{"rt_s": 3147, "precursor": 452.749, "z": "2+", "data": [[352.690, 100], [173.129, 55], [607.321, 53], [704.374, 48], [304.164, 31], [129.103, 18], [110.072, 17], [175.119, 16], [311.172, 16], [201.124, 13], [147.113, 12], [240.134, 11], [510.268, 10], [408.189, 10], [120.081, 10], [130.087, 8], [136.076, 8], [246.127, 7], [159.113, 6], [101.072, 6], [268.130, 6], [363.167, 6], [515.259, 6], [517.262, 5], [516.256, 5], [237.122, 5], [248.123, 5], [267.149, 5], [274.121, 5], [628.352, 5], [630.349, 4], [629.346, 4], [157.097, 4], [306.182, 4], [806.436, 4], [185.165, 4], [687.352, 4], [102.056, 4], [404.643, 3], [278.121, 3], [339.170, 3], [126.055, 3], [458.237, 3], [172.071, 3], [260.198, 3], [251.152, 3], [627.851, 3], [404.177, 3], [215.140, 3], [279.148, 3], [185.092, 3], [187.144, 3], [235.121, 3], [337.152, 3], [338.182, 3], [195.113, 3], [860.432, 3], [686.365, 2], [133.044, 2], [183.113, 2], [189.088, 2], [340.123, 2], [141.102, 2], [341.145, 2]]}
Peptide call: TVPPSFTR - good
Modified residues: none | Calculated monoisotopic mass: 903.4814 Da | Cleavages seen: 4 of 7 | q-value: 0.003 | From protein: Titin (TTN, Q8WZ42) | Protein positions: 8606-8613 | Species: Homo sapiens
Ion assignments: {"352.69": "y6++", "173.13": "a2+", "607.32": "y5+", "704.37": "y6+", "304.16": "y5++", "175.12": "y1+", "201.12": "b2+", "510.27": "y4+", "120.08": "imm. F", "157.10": "internal PS-CO", "687.35": "y6-NH3+", "185.09": "internal PS", "195.11": "internal PP", "686.37": "y6-H2O+", "183.11": "b2-H2O+"}

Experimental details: Source species: Homo sapiens. Proteins were proteolysed with trypsin. These are HCD spectra.